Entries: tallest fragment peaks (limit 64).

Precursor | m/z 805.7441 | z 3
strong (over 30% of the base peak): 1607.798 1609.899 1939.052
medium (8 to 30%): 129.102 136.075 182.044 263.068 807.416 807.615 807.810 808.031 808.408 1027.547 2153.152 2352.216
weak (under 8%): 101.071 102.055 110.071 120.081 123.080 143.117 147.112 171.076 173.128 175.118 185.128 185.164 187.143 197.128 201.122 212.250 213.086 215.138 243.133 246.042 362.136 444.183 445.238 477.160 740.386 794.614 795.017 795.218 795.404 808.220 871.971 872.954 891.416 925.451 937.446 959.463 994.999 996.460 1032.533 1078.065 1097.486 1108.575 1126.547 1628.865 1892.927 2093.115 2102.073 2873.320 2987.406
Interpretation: DM[Oxidation]VDPVNGDTLTERDIIVLQR
Confidence in the match: 0.90
Modified residues: oxidation on M2
Calculated mass: 2414.2111 Da
Error: -0.3 ppm
Explained intensity: 26%
Bonds covered: 6 of 20
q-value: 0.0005
From protein: Nitric oxide synthase-interacting protein (Nosip, Q9D6T0)
Residues: 258-278
Order taken from the database: D1-M2, P5-V6, G8-Q20
Fragment ions: y1 175.118, y14 1628.865, y15++ 871.971, y17 1939.052, y18++ 1027.547, y19 2153.152, b2 263.068, b3 362.136, b4 477.160, imm(Q) 101.071, imm(E) 102.055

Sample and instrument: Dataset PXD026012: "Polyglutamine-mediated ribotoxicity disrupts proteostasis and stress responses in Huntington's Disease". Species listed for the study: Homo sapiens and Mus musculus. Polysome or detergent-resistant aggregate proteins precipitated with methanol-chloroform, reduced, alkylated and trypsin digested in urea. Peptides were separated by nanoLC on a C18 EASY-Spray column and analysed by data-dependent MS/MS on a Q Exactive Plus or Orbitrap Elite. The sample: method: HCD, Orbitrap MS/MS peak list (MaxQuant). The digest was prepared with trypsin. Charge deconvolution was applied to those fragments whose charge was readable.